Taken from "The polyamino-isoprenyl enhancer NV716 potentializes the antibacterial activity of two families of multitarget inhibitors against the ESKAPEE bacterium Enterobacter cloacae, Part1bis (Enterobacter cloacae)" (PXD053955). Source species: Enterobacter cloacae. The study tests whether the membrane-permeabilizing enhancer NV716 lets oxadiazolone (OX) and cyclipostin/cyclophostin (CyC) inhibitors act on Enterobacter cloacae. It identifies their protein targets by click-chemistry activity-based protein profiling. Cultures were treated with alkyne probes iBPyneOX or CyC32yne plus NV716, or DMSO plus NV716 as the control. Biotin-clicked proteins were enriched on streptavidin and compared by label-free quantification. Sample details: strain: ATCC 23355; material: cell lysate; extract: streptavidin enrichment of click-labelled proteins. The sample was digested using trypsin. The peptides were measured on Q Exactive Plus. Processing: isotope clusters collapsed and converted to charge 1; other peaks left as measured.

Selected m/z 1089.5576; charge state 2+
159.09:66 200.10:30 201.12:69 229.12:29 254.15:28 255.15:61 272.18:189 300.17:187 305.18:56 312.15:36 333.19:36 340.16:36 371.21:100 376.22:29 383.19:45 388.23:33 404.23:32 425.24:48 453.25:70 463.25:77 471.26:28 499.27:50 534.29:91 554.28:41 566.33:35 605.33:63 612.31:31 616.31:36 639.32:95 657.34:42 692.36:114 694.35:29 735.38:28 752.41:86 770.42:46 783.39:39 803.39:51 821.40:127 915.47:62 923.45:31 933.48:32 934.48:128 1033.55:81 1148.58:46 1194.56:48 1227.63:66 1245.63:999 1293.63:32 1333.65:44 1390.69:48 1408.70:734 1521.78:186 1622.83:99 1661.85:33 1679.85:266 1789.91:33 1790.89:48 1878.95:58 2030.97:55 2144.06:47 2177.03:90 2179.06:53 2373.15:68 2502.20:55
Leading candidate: WLAQGTIYPDVIESAASATGK (very strong)
Mods: none; Molecular formula: C98H152N24O32; Monoisotopic mass: 2177.1004 Da; Mass error: +0.1 ppm; Share of listed intensity explained: 76%
Fragment assignments:
159.09 66 ?
200.10 30 int AQ
201.12 69 ?
229.12 29 ?
254.15 28 ?
255.15 61 ?
272.18 189 a2
300.17 187 b2
305.18 56 y3
312.15 36 ?
333.19 36 ?
340.16 36 ?
371.21 100 b3
376.22 29 y4
383.19 45 ?
388.23 33 ?
404.23 32 ?
425.24 48 int PDVI
453.25 70 ?
463.25 77 y5
471.26 28 ?
499.27 50 b4
534.29 91 y6
554.28 41 int PDVIE
566.33 35 ?
605.33 63 y7
612.31 31 ?
616.31 36 ?
639.32 95 b6-H2O
657.34 42 b6
692.36 114 y8
694.35 29 ?
735.38 28 ?
752.41 86 b7-H2O
770.42 46 b7
783.39 39 ?
803.39 51 y9-H2O
821.40 127 y9
915.47 62 b8-H2O
923.45 31 ?
933.48 32 b8
934.48 128 y10
1033.55 81 y11
1148.58 46 y12
1194.56 48 ?
1227.63 66 ?
1245.63 999 y13
1293.63 32 ?
1333.65 44 ?
1390.69 48 y14-H2O
1408.70 734 y14
1521.78 186 y15
1622.83 99 y16
1661.85 33 y17-H2O
1679.85 266 y17
1789.91 33 y18-H2O
1790.89 48 y18-NH3
1878.95 58 y19
2030.97 55 ?
2144.06 47 ?
2177.03 90 ?
2179.06 53 ?
2373.15 68 ?
2502.20 55 ?